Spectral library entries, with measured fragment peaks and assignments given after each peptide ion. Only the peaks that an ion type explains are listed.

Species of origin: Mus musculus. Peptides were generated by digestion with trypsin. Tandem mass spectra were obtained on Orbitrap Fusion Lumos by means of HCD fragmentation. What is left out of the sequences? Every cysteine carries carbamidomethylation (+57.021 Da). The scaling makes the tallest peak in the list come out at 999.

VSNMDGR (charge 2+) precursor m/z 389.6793
158.093	188	y1-NH3
159.113	229	a2
169.096	98	b2-H2O
175.119	664	y1
215.115	97	y2-NH3
232.141	843	y2
347.166	146	y3
478.207	215	y4
575.223	125	y5-NH3
592.257	422	y5
662.263	169	y6-NH3
679.286	999	y6
Confidence: 99%

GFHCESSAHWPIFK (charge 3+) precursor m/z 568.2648
120.080	807	imm F
129.102	999	y1-H2O
130.086	506	y1-NH3
147.112	728	y1
159.091	544	imm W
177.101	325	a2
294.181	734	y2
324.140	748	b3-H2O
342.156	319	b3
500.238	296	y12+++
504.316	838	y4
507.199	530	b9++
600.245	306	b10++
648.766	427	b11++
681.324	201	y11++
690.393	486	y5
858.321	572	b8-H2O
876.333	418	b8
1013.388	327	b9
Confidence: 99%

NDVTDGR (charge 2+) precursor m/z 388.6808
158.092	427	y1-NH3
175.119	885	y1
202.081	292	a2
230.077	385	b2
232.140	999	y2
347.168	332	y3
448.215	826	y4
547.279	292	y5
662.310	178	y6
Confidence: 99%

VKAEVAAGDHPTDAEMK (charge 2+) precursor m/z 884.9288
129.102	999	y1-H2O
130.086	65	y1-NH3
147.112	118	y1
228.174	167	b2
278.154	207	y2
299.208	104	b3
389.184	82	y3-H2O
428.253	190	b4
478.237	144	y4
791.358	673	y7
835.386	95	y16++
910.421	109	y8-H2O
928.411	285	y8
978.487	120	b10
1100.457	261	y10
1171.502	272	y11
1242.537	464	y12
1341.608	209	y13
1541.687	319	y15
Confidence: 99%